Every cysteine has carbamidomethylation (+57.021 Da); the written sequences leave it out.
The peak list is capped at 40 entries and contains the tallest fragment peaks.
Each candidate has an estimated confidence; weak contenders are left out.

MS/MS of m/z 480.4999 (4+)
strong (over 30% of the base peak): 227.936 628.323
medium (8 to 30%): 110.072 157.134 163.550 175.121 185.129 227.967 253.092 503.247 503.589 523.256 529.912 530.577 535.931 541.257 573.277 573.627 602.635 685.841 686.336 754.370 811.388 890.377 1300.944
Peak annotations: [(175.12, "y1"), (523.26, "y9^2"), (628.32, "y11^2"), (685.84, "y12^2"), (754.37, "y13^2"), (503.25, "y13^3"), (811.39, "y14^2"), (541.26, "y14^3"), (602.64, "y16^3"), (185.13, "b2"), (157.13, "a2"), (253.09, "internal HD"), (110.07, "Imm-H")]
Potential peptides: {"LAINHDPLERADEAQAR": "99%"}
Molecular formula: C80H131N27O28 | Theoretical neutral mass: 1917.9657 Da | Bonds covered: 8 of 16 | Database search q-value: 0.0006 | Precursor neutral mass: 1917.970 Da | Residues whose order the peaks leave open: P7-L8, E9-A16

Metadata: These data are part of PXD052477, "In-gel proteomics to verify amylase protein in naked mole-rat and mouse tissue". The study's record names Mus musculus and Heterocephalus glaber. Recorded for this sample: extract: in-gel tryptic digest. Proteolytic enzyme: trypsin. How were the spectra acquired? On Orbitrap Exploris 480, using HCD.